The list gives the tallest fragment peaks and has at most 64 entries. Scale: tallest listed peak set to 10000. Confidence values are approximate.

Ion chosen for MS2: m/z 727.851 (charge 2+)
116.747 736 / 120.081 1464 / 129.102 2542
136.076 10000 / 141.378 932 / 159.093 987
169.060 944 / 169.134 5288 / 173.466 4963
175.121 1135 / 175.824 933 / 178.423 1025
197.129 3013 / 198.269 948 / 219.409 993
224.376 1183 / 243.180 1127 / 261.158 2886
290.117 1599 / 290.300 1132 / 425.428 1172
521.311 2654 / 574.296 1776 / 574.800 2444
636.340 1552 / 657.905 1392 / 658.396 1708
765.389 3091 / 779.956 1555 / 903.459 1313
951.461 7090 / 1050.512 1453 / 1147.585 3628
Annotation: 261.158: y2, 521.311: y4, 636.340: y5, 765.389: y6, 951.461: y7, 1147.585: y9, 574.296: y9^2, 129.102: y1-H2O, 290.117: b3-H2O, 169.134: internal-PV-CO, 197.129: internal-PV, 120.081: imm F, 136.076: imm Y, 159.093: imm W, 574.800: y9^2+i
Top candidate: GSYPVWEDFINK
Confidence: high, 99%
Bonds covered: 6 of 11; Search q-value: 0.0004; Source protein: Protein MTSS 1 (MTSS1, O43312); Protein positions: 25-36; Taxon: Homo sapiens; Neutral mass: 1453.687 Da

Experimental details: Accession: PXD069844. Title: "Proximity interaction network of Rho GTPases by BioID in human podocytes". Organism: Homo sapiens. The sample: material: immortalized podocytes, streptavidin pulldown; treatment: BioID bait Rac1; genotype: wild type. For digestion, trypsin was used. Which instrument? Orbitrap Fusion.